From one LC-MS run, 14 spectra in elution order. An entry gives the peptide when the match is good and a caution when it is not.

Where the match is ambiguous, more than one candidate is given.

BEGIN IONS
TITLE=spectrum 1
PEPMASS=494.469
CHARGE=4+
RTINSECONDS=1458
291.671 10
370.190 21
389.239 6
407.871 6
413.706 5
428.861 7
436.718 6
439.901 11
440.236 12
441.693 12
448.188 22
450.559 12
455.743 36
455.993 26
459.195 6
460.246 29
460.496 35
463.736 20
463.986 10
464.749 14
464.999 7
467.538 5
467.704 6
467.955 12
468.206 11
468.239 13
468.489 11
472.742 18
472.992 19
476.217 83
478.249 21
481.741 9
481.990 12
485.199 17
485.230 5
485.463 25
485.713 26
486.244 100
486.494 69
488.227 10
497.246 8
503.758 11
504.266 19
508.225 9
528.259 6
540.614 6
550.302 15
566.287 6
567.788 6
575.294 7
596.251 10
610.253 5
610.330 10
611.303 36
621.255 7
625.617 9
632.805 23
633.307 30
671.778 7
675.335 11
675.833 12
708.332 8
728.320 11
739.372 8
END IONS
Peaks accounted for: no assignments
Suggested sequence: unknown
Observed mass: 1973.847 Da

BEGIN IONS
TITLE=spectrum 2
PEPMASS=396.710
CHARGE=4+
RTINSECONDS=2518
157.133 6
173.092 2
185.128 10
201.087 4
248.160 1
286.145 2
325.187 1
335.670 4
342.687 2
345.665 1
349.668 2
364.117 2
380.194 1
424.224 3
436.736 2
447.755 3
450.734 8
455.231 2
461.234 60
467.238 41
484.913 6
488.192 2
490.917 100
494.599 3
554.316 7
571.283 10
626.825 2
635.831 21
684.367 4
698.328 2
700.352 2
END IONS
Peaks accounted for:
mz,ion
157.13,a2
173.09,int AE-CO
185.13,b2
201.09,int AE
248.16,y2
286.15,y5 2+
342.69,y6 2+
345.67,b6 2+
364.12,int AEM[+31.9898]
424.22,y11 3+
447.76,y8 2+
450.73,b8 2+
467.24,y12 3+
490.92,y13 3+
554.32,y10 2+
571.28,y5
626.83,y11-H2O 2+
635.83,y11 2+
684.37,y6
700.35,y12 2+
Suggested sequence: IAEM[+31.9898]GRPILGEHTK (90%)
Molecular formula: C67H114N20O22S | Observed mass: 1582.811 Da

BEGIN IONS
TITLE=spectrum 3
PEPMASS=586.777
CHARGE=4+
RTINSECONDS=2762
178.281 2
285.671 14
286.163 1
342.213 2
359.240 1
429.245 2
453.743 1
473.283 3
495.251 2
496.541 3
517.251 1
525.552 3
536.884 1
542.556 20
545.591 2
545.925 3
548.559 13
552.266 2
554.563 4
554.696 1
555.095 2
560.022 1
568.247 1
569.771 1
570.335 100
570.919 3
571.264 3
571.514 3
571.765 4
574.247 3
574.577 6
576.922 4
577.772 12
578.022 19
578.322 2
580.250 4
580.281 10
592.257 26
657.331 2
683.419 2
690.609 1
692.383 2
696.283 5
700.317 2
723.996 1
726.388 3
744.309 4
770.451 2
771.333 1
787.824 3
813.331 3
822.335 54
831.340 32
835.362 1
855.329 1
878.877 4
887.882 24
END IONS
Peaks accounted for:
mz,ion
285.67,y5 2+
342.21,y6 2+
359.24,y3
429.25,y8 2+
473.28,y4
496.54,b15 3+
525.55,b16 3+
554.56,b17 3+
570.34,y5
592.26,b18 3+
683.42,y6
700.32,b21 3+
724.00,b22 3+
744.31,b15 2+
770.45,y7
787.82,b16 2+
831.34,b17 2+
878.88,b18-H2O 2+
887.88,b18 2+
Suggested sequence: N[+0.9840]TQGGHSRNSSGSSESSLPNLAR (35%); else NTQGGHSRN[+0.9840]SSGSSESSLPNLAR (30%); else NTQ[+0.9840]GGHSRNSSGSSESSLPNLAR (15%)
The site of the modification is ambiguous.
Observed mass: 2343.079 Da

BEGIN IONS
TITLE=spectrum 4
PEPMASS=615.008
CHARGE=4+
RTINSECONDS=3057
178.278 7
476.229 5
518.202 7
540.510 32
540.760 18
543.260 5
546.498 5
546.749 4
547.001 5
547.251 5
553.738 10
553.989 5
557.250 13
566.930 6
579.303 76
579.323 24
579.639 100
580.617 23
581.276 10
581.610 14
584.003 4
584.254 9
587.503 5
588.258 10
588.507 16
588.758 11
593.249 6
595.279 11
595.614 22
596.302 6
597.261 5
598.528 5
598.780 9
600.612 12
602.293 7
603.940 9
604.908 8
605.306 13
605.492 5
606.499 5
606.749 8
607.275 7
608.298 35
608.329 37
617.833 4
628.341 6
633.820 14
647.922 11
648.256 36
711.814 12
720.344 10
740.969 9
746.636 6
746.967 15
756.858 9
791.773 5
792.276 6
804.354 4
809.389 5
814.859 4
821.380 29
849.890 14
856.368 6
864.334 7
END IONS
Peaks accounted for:
mz,ion
711.81,y12 2+
804.35,y14 2+
Suggested sequence: C[+57.0215]M[+15.9949]QVGGNSNASSFFHQH[+15.9949]GC[+57.0215]ATK (15%); else C[+57.0215]M[+15.9949]QVGGNSNASSFFH[+15.9949]QHGC[+57.0215]ATK (15%)
The site of the modification is ambiguous.
Observed mass: 2456.003 Da

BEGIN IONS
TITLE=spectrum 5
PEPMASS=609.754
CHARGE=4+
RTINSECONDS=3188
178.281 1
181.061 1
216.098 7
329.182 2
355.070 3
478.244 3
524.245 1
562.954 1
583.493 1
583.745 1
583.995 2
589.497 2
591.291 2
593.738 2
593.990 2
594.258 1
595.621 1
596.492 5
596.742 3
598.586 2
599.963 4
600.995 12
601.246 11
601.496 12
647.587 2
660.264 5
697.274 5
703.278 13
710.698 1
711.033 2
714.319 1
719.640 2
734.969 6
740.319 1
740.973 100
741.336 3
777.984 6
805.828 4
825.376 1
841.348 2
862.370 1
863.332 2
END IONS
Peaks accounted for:
mz,ion
216.10,b2
329.18,b3
478.24,y3-H2O
647.59,b16 3+
660.26,y15 3+
703.28,y16 3+
740.32,y11 2+
740.97,y17 3+
825.38,y6
841.35,y13 2+
Suggested sequence: SQLEC[+57.0215]HSDQNM[+15.9949]HQAEEW[+15.9949]FK (30%)
Observed mass: 2434.987 Da

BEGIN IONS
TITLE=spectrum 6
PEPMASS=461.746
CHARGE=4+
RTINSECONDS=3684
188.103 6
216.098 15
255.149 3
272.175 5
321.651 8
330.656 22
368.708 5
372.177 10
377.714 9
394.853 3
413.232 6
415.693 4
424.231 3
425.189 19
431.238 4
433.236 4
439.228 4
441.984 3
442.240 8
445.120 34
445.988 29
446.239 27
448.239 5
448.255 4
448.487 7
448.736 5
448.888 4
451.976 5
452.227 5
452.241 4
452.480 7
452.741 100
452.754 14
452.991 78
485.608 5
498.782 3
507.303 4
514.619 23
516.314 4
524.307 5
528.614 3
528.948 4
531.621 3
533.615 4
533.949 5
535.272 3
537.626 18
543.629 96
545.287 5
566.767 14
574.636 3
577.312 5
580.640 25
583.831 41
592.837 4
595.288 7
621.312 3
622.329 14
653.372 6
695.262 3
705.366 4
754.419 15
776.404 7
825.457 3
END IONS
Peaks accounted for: no assignments
Suggested sequence: unknown
Observed mass: 1842.955 Da

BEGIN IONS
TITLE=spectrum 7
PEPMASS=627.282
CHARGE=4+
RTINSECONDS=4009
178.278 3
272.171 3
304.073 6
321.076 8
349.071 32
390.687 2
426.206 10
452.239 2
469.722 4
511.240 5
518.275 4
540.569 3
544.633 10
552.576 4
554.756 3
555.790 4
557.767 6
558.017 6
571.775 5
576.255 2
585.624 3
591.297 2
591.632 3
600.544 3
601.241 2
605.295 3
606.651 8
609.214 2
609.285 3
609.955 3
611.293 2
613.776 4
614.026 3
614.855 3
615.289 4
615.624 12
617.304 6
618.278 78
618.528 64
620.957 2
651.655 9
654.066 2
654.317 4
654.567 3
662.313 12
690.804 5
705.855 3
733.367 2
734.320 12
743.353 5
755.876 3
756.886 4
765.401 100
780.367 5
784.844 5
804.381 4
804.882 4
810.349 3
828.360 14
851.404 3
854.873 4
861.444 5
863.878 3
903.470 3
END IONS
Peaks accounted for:
mz,ion
390.69,b6 2+
426.21,b7 2+
469.72,b8 2+
511.24,b9-H2O 2+
552.58,y15 3+
554.76,b10-H2O 2+
576.26,y16 3+
617.30,b5
690.80,y12 2+
734.32,y13 2+
780.37,b6
784.84,y14 2+
828.36,y15 2+
851.40,b7
854.87,y16-H2O 2+
863.88,y16 2+
Suggested sequence: RFPTDYASTSEDEFGSNRN[+0.9840]SPK (45%); else RFPTDYASTSEDEFGSN[+0.9840]RNSPK (35%)
The site of the modification is ambiguous.
Observed mass: 2505.099 Da

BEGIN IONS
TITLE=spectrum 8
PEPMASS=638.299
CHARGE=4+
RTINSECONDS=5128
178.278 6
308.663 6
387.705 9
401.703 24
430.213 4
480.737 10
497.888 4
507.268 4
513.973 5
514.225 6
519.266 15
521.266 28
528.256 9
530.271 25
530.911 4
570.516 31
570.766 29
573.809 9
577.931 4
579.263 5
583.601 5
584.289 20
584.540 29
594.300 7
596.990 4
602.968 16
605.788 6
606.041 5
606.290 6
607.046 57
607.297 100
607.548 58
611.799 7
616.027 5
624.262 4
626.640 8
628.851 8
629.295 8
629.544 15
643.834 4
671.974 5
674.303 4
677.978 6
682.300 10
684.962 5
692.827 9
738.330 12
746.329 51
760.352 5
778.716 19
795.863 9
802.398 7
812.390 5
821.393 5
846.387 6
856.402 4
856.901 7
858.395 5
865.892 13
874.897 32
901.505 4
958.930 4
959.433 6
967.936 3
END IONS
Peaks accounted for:
mz,ion
308.66,b5 2+
401.70,b6 2+
430.21,b7 2+
480.74,b8 2+
497.89,y12 3+
519.27,b4
521.27,b9-H2O 2+
530.27,b9 2+
530.91,y13 3+
583.60,y15 3+
594.30,b10 2+
643.83,b11 2+
677.98,y17 3+
682.30,y11 2+
746.33,y12 2+
795.86,y13 2+
802.40,b6
821.39,b14-NH3 2+
846.39,y14 2+
856.90,b15-NH3 2+
865.89,y15-H2O 2+
874.90,y15 2+
958.93,y16-H2O 2+
959.43,y16-H2O 2+ isotope
967.94,y16 2+
Suggested sequence: ARQYPWGTVQVENEAH[+15.9949]C[+57.0215]DFVK (30%)
Observed mass: 2549.167 Da

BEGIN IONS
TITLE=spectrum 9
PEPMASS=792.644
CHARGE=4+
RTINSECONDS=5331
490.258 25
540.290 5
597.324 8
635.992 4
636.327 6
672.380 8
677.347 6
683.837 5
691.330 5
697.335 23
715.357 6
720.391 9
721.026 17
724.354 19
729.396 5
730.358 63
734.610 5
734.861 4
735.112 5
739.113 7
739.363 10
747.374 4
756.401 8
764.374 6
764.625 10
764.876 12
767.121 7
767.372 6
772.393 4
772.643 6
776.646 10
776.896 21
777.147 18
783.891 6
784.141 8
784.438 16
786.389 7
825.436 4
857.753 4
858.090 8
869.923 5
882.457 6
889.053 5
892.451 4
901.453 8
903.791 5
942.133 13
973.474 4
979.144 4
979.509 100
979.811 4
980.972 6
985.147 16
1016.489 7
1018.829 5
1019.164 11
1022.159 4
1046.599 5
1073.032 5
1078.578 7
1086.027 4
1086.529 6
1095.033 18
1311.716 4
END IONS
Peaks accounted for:
mz,ion
490.26,y9 2+
597.32,y5
683.84,y12 2+
697.34,b18 3+
730.36,b19 3+
739.11,y26 4+
739.36,y26 4+ isotope
764.37,y27 4+
764.63,y27 4+ isotope
764.88,y27 4+ 2nd isotope
776.65,precursor-CH4SO 4+
776.90,precursor-CH4SO 4+ isotope
777.15,precursor-CH4SO 4+ 2nd isotope
825.44,y7
857.75,b23 3+
858.09,b23 3+ isotope
882.46,y8
892.45,b16-H2O 2+
901.45,b16 2+
903.79,y24 3+
942.13,y25 3+
979.51,y9
980.97,y17 2+
985.15,y26 3+
1016.49,y18 2+
1018.83,y27 3+
1019.16,y27 3+ isotope
1073.03,y19 2+
1078.58,y10
1086.03,b19-H2O 2+
1086.53,b19-NH3 2+
1095.03,b19 2+
Suggested sequence: ITEN[+0.9840]HQVSIIAGRPM[+15.9949]HC[+57.0215]QVPGIDYSLSK (45%); else ITENHQ[+0.9840]VSIIAGRPM[+15.9949]HC[+57.0215]QVPGIDYSLSK (35%); else ITEN[+0.9840]HQVSIIAGRPMH[+15.9949]C[+57.0215]QVPGIDYSLSK (5%)
The site of the modification is ambiguous.
Observed mass: 3166.547 Da

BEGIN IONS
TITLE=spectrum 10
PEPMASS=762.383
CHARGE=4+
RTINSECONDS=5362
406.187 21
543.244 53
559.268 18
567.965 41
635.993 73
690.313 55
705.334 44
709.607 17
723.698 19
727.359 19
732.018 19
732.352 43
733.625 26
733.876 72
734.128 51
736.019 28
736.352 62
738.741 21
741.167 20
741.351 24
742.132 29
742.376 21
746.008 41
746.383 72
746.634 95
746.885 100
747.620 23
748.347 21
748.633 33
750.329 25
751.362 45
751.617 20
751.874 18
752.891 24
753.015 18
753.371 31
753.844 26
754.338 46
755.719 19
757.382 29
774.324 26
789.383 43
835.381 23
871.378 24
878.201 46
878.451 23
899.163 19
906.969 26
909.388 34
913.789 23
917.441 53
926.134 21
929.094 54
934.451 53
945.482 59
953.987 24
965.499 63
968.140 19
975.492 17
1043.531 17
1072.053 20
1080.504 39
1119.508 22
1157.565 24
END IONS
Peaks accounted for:
mz,ion
559.27,b10 2+
567.97,y14 3+
733.63,y25 4+
733.88,y25 4+ isotope
734.13,y25 4+ 2nd isotope
746.38,precursor-CH4SO 4+
746.63,precursor-CH4SO 4+ isotope
746.89,precursor-CH4SO 4+ 2nd isotope
757.38,b7
934.45,b24 3+
945.48,y8
965.50,y16 2+
1072.05,y18 2+
1157.57,y10
Suggested sequence: DRVALSN[+0.9840]M[+15.9949]NVIDRKPYPDDENLVEVK (65%)
Observed mass: 3045.503 Da

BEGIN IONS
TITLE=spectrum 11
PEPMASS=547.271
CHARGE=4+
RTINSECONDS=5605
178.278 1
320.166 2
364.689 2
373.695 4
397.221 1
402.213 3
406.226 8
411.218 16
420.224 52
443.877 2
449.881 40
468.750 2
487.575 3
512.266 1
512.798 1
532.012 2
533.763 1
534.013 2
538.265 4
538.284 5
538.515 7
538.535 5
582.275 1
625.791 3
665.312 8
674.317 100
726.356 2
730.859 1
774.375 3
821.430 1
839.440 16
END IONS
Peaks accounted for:
mz,ion
320.17,b5 2+
411.22,b7-H2O 2+
420.22,b7 2+
449.88,y13 3+
468.75,b8 2+
487.58,y14 3+
512.27,b9 2+
582.28,y11 2+
625.79,y12 2+
665.31,y13-H2O 2+
674.32,y13 2+
726.36,b6
730.86,y14 2+
774.38,y15 2+
821.43,b7-H2O
839.44,b7
Suggested sequence: LHW[+3.9949]PTSLPSGDTFSSVGTHR (35%)
Observed mass: 2185.055 Da

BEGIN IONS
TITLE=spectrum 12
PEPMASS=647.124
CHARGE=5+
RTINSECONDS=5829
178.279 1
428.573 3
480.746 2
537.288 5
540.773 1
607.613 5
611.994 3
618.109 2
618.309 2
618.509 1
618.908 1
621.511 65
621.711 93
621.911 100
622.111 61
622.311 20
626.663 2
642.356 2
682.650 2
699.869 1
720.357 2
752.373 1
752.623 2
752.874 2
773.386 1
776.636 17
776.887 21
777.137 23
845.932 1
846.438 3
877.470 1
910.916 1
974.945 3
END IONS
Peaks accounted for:
mz,ion
428.57,y12 3+
480.75,y9 2+
537.29,y10 2+
621.51,y28 5+
621.71,y28 5+ isotope
621.91,y28 5+ 2nd isotope
622.11,y28 5+ 3rd isotope
642.36,y12 2+
682.65,b19 3+
699.87,y13 2+
773.39,y14 2+
974.95,b18 2+
Suggested sequence: GAPGYSLDQAHHLPIEM[+15.9949]DPLIANNSGVN[+0.9840]KR (20%); else GAPGYSLDQAHHLPIEM[+15.9949]DPLIAN[+0.9840]NSGVNKR (20%); else GAPGYSLDQAHHLPIEM[+15.9949]DPLIANN[+0.9840]SGVNKR (15%)
The site of the modification is ambiguous.
Observed mass: 3230.584 Da

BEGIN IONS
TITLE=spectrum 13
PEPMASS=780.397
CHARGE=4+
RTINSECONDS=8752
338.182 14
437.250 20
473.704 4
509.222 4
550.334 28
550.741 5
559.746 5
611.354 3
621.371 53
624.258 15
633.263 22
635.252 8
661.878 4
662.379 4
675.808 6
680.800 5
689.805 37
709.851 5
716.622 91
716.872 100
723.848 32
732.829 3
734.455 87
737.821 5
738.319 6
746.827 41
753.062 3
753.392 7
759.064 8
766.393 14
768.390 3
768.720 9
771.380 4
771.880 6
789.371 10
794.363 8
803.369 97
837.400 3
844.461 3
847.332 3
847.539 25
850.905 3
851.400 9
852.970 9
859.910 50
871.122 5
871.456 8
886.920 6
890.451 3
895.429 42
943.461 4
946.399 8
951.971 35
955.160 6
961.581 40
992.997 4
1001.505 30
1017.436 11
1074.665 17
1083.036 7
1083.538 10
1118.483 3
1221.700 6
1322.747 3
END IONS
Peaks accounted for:
mz,ion
473.70,b9 2+
509.22,b10 2+
550.74,b11-H2O 2+
559.75,b11 2+
624.26,b12-H2O 2+
633.26,b12 2+
635.25,b6
680.80,b13-H2O 2+
689.81,b13 2+
737.82,b14-H2O 2+
738.32,b14-NH3 2+
746.83,b14 2+
794.36,b15-H2O 2+
803.37,b15 2+
847.33,b8
850.91,b16-H2O 2+
851.40,b16-NH3 2+
859.91,b16 2+
886.92,b17-NH3 2+
895.43,b17 2+
943.46,b18-NH3 2+
946.40,b9
951.97,b18 2+
993.00,b19-NH3 2+
1001.51,b19 2+
1017.44,b10
1083.04,b20 2+
1083.54,b20 2+ isotope
1118.48,b11
Suggested sequence: TSGHDHPDVATM[+15.9949]LNILALVYRDQNKYK picked at isotope +3 (98%)
Molecular formula: C136H215N39O43S | Observed mass: 3117.559 Da (M+3 peak)

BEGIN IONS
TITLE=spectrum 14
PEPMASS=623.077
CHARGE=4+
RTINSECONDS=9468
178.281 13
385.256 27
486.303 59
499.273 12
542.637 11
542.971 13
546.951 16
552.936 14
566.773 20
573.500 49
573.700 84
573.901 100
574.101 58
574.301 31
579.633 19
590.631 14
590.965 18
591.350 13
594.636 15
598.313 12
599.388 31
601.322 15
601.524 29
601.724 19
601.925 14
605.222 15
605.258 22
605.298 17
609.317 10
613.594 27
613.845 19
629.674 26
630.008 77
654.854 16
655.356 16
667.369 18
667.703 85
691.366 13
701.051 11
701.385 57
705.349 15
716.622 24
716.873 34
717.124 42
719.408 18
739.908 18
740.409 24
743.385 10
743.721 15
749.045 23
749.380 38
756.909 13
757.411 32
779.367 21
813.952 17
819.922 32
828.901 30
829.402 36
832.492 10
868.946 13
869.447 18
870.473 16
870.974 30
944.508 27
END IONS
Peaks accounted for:
mz,ion
486.30,y4-H2O
552.94,b14 3+
590.63,b15 3+
590.97,b15 3+ isotope
591.35,y5
719.41,y6
749.05,b19 3+
749.38,b19 3+ isotope
779.37,b13 2+
828.90,b14 2+
829.40,b14 2+ isotope
832.49,y7
Suggested sequence: EINRDAC[+57.0215]HFPGFLVLQSFLPK picked at isotope +1 (40%)
Observed mass: 2488.279 Da (M+1 peak)

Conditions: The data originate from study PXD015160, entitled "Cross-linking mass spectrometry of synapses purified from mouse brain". Organism of origin: Mus musculus. Sample details: material: hippocampal synaptosomes; treatment: DSSO cross-linking. Digestion was done with trypsin. Acquisition details: instrument LTQ Orbitrap, fragmentation CID.